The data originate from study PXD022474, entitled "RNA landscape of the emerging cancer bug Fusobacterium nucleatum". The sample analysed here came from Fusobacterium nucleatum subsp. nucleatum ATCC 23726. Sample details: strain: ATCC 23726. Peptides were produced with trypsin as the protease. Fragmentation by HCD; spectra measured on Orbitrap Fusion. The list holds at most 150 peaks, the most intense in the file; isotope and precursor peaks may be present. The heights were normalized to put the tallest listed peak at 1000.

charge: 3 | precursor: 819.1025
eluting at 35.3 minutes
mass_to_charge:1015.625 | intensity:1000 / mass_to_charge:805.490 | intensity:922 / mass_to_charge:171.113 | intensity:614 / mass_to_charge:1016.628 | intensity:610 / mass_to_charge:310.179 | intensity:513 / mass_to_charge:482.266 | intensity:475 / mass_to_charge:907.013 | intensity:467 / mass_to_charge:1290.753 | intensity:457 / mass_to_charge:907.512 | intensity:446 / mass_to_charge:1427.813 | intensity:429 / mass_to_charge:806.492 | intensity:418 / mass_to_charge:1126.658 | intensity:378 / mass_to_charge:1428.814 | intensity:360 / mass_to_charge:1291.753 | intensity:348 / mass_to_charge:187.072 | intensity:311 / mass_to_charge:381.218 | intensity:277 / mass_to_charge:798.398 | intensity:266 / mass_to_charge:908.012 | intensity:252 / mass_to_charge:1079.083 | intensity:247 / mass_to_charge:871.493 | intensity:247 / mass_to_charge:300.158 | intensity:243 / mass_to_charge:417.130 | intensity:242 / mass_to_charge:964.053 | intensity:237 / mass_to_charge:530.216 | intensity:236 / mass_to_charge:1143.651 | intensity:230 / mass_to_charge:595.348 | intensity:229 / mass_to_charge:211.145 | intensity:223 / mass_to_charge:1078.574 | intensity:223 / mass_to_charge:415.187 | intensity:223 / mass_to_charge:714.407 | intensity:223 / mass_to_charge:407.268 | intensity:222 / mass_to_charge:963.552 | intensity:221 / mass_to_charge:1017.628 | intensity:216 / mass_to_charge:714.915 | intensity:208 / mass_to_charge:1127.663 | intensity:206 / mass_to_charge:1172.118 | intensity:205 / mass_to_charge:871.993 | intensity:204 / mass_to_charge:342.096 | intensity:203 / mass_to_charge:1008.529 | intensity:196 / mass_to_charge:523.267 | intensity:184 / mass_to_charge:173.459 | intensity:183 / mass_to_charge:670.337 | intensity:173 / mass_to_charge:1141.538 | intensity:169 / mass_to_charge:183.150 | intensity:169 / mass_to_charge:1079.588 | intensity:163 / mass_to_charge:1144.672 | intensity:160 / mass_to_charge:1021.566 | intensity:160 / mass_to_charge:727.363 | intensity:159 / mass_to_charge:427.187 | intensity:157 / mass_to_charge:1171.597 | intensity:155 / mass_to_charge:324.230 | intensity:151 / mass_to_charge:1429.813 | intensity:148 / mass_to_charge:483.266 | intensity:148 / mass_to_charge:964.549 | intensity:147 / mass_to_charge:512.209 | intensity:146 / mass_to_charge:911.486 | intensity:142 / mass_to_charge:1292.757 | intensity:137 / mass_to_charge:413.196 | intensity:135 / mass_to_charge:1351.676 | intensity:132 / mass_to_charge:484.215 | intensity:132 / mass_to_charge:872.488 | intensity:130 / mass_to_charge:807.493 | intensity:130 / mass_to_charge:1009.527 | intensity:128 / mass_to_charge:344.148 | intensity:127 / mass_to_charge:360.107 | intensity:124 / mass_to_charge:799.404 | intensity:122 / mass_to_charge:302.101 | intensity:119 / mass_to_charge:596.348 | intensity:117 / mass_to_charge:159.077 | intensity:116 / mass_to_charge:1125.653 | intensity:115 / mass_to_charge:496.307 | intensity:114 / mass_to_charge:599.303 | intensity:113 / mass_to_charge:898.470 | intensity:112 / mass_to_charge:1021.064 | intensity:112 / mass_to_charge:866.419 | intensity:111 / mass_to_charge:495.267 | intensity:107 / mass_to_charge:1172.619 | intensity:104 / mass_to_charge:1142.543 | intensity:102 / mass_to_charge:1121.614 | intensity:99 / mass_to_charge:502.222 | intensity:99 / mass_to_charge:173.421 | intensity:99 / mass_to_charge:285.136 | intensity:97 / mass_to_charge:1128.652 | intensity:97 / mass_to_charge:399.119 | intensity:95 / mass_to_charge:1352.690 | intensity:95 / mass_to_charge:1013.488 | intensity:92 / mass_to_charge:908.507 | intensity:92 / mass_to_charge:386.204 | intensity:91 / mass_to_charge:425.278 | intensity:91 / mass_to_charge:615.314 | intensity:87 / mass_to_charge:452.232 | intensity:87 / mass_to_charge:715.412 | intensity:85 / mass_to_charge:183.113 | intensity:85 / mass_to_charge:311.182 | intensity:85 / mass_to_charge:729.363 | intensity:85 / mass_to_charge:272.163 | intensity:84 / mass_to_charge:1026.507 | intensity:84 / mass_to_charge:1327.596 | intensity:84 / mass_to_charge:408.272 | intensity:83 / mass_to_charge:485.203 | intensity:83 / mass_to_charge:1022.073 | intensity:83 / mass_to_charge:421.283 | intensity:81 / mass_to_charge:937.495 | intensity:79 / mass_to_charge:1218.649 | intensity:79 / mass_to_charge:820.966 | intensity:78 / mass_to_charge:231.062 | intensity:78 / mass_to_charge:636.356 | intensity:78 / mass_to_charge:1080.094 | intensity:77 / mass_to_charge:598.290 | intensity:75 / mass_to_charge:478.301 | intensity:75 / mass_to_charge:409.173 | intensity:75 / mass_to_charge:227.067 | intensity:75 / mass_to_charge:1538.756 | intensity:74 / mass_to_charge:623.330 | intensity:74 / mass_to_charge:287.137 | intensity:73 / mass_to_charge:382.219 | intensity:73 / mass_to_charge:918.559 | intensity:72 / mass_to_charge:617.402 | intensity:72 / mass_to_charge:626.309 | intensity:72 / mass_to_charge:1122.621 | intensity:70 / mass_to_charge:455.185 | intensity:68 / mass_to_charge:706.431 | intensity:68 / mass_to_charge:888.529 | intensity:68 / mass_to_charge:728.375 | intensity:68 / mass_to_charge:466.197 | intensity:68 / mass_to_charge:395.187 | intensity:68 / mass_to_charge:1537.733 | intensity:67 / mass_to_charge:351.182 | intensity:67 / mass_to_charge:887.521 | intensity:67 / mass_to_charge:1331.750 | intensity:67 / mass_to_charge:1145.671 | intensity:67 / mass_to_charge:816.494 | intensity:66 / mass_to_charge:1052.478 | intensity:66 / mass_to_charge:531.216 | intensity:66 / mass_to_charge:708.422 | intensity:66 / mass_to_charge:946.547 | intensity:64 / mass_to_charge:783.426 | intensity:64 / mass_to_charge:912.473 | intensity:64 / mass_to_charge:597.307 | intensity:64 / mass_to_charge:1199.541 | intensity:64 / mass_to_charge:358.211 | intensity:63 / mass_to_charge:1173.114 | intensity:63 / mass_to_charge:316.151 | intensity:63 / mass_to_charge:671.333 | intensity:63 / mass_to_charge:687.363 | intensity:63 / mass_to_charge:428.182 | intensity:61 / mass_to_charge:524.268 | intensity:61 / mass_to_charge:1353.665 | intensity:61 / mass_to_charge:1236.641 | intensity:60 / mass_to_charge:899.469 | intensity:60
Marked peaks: 310.179 (y2) | 381.218 (y3) | 482.266 (y4) | 595.348 (y5) | 708.422 (y6) | 805.490 (y7) | 918.559 (y8) | 1015.625 (y9) | 1290.753 (y11) | 1427.813 (y12) | 714.407 (y12 2+) | 820.966 (y14 2+) | 871.493 (y15 2+) | 907.013 (y16 2+) | 963.552 (y17 2+) | 1021.064 (y18 2+) | 1078.574 (y19 2+) | 1171.597 (y21 2+) | 171.113 (b2) | 300.158 (b3) | 415.187 (b4) | 530.216 (b5) | 1537.733 (b14) | 1125.653 (y10-H2O) | 1126.658 (y10-NH3) | 512.209 (b5-H2O) | 272.163 (a3) | 159.077 (internal-GE-CO) | 183.150 (internal-PL-CO) | 187.072 (internal-GE) | 211.145 (internal-PL) | 231.062 (internal-N(+0.98)D) | 285.136 (internal-HF) | 287.137 (internal-ATN) | 302.101 (internal-GEN(+0.98)) | 324.230 (internal-LPL) | 342.096 (internal-EN(+0.98)D-H2O) | 344.148 (internal-N(+0.98)DI) | 351.182 (internal-NVH) | 360.107 (internal-EN(+0.98)D) | 386.204 (internal-ATNV) | 413.196 (internal-HFQ) | 417.130 (internal-GEN(+0.98)D) | 421.283 (internal-PLPL) | 425.278 (internal-PLLT) | 311.182 (y2 M+1) | 382.219 (y3 M+1) | 483.266 (y4 M+1) | 531.216 (b5 M+1) | 596.348 (y5 M+1) | 714.915 (y12 2+ M+1) | 715.412 (y12 2+ M+2) | 806.492 (y7 M+1) | 807.493 (y7 M+2) | 871.993 (y15 2+ M+1) | 872.488 (y15 2+ M+2) | 907.512 (y16 2+ M+1) | 908.012 (y16 2+ M+2) | 908.507 (y16 2+ M+3) | 964.053 (y17 2+ M+1) | 964.549 (y17 2+ M+2) | 1016.628 (y9 M+1) | 1017.628 (y9 M+2) | 1021.566 (y18 2+ M+1) | 1022.073 (y18 2+ M+2) | 1079.083 (y19 2+ M+1) | 1079.588 (y19 2+ M+2) | 1080.094 (y19 2+ M+3) | 1127.663 (y10-NH3 M+1) | 1291.753 (y11 M+1) | 1292.757 (y11 M+2) | 1428.814 (y12 M+1) | 1429.813 (y12 M+2)
Plausible peptides:
1. LGEN(+0.98)DIATNVHFQPLPLLTAYK	99%
Modified residues: deamidation on N4; Chemical formula: C113H175N27O34; Calculated monoisotopic mass: 2454.2795 Da; Mass error: +2.5 ppm; Backbone bonds with an ion: 18 of 21; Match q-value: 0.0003; Protein match: DegT/DnrJ/EryC1/StrS aminotransferase family protein (HMPREF0397_1958, D5RFH3); Protein positions: 344-365; Precursor neutral mass: 2454.286 Da